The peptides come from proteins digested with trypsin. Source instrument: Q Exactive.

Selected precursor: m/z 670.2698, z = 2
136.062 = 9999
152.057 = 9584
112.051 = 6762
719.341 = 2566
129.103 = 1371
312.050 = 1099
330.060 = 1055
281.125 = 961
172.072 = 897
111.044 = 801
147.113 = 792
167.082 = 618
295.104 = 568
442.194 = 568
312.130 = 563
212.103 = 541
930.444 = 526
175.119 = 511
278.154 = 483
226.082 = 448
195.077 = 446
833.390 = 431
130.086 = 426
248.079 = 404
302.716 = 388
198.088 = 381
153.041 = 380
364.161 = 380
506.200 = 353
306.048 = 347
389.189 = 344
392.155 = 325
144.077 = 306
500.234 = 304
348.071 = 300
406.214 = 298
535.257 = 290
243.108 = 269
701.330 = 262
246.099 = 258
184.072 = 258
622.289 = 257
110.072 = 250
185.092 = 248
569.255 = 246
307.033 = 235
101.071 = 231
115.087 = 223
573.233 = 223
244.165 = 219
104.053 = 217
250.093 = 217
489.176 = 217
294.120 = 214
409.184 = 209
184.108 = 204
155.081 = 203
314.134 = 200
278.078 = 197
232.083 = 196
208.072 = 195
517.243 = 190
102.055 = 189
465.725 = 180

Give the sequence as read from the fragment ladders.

Charge 2+ and m/z 670.2698 put the neutral mass of the precursor at 1338.525 Da.

Start at 19.018 (water plus a proton) and follow the y series from the C-terminus:
y1 147.113: +128.095 = K
y2 278.154: +131.041 = M
y3 406.214: +128.060 = Q
y4 535.257: +129.043 = E
y5 622.289: +87.032 = S
y6 719.341: +97.052 = P
y7 833.390: +114.049 = N
y8 930.444: +97.054 = P
Spacing between the final y ion and MH+: 409.09 = residues not identified by this step

b ladder as read from the N-terminus, with a proton (1.007) as the base:
b2 172.072: +171.065 = a gap, perhaps G + N
b3 243.108: +71.036 = A

The complement of y 930.444 lies 166.99 from b 243.108: S(+79.97)

Result: {171.065}AS[+79.9663]PNPSEQMK, incomplete where a mass is shown.

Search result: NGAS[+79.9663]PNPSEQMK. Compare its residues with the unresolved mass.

Gap 171.065 -> NG (171.064)
Total: 1338.528 Da calculated, 1338.525 Da from the precursor.

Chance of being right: 99%
Ion assignments:
| m/z | ion |
|---|---|
| 147.113 | y1 |
| 278.154 | y2 |
| 406.214 | y3 |
| 535.257 | y4 |
| 622.289 | y5 |
| 719.341 | y6 |
| 833.390 | y7 |
| 930.444 | y8 |
| 465.725 | y8(2+) |
| 172.072 | b2 |
| 243.108 | b3 |
| 129.103 | y1-H2O |
| 130.086 | y1-NH3 |
| 389.189 | y3-NH3 |
| 517.243 | y4-H2O |
| 701.330 | y6-H2O |
| 500.234 | y9-H3PO4(2+) |
| 226.082 | b3-NH3 |
| 312.130 | b4-H3PO4 |
| 409.184 | b5-H3PO4 |
| 144.077 | a2 |
| 101.071 | immonium Q |
| 102.055 | immonium E |
| 104.053 | immonium M |